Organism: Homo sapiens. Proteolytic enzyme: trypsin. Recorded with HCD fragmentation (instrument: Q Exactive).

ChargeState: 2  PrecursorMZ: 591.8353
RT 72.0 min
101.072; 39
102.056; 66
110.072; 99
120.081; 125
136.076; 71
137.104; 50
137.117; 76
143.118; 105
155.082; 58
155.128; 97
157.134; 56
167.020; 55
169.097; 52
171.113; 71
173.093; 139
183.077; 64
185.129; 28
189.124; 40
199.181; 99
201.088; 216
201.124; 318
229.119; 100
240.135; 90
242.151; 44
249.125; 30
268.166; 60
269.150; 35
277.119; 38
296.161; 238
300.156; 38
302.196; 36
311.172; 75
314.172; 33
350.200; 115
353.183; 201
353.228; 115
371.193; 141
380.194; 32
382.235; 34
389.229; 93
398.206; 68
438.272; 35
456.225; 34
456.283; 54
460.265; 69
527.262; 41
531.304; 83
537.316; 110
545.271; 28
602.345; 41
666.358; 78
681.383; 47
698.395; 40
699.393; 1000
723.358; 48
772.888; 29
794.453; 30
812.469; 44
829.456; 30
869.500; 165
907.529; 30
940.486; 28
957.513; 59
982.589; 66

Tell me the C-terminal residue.
It is lysine (K).

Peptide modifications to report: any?
Yes. What should be reported: a heavy SILAC label on K12.

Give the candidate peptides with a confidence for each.
EALGIPAAASFK(+8)
Confidence: firm, 99%

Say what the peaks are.
y_1+ +K(+8) 155.13
y_2+ +F 302.20
y_3+ +S 389.23
y_4+ +A 460.27
y_5+ +A 531.30
y_6+ +A 602.35
y_7+ +P 699.39
y_7++ 350.20
y_9+ +GI 869.50
y_10+ +L 982.59
b_2+ +EA 201.09
b_3+ +L 314.17
b_4+ +G 371.19
y_1-H2O+ 137.12
y_7-H2O+ 681.38
b_2-H2O+ 183.08
b_3-H2O+ 296.16
b_4-H2O+ 353.18
a_1+ 102.06
a_2+ 173.09
int(LG-CO) 143.12
int(AL-CO) 157.13
int(PA) 169.10
int(LG) 171.11
int(AL) 185.13
int(PAA) 240.14
int(ALG) 242.15
int(GIP) 268.17
int(PAAA) 311.17
int(PAAAS) 398.21
int(PAAASF) 545.27
imm(F) 120.08

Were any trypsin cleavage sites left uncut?
No, none.

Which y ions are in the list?
y1, y2, y3, y4, y5, y6, y7, y9 and y10.

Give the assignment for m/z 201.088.
At m/z 201.088 the ion is b_2+, which denotes the first 2 residues (EA), charge 1+.